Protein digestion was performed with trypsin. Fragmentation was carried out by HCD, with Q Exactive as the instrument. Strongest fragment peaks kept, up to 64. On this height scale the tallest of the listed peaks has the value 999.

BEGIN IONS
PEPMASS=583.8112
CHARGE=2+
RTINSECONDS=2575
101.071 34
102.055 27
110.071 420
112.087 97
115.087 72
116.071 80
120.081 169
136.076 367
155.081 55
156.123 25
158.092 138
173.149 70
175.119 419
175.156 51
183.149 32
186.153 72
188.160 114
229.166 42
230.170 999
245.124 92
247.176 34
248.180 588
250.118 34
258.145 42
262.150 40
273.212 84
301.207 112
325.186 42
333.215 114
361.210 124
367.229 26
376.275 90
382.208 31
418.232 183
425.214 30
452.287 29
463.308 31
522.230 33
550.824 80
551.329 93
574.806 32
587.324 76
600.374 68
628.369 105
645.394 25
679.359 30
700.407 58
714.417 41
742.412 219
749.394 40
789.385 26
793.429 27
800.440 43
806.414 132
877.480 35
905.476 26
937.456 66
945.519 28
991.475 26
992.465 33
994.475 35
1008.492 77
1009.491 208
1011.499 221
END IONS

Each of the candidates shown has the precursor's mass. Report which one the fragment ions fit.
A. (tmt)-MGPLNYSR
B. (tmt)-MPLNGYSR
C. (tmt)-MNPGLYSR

A. Matched b and y ions: 10 for A, 7 for B and 7 for C.

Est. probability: 99%
Fragment assignments:
230.17 whole tag
175.12 y1
136.08 Y immonium
742.41 b5
418.23 b2
158.09 y1-17
806.41 y7
361.21 b1
333.22 a1
628.37 b4
112.09 R-17 immonium
245.12 y2-17
600.37 a4
325.19 int. PLN
714.42 a5
262.15 y2
749.39 y6
877.48 a6
522.23 y4-17
574.81 precursor-18^2+
382.21 int. GPLN
425.21 y3
789.39 y7-17
905.48 b6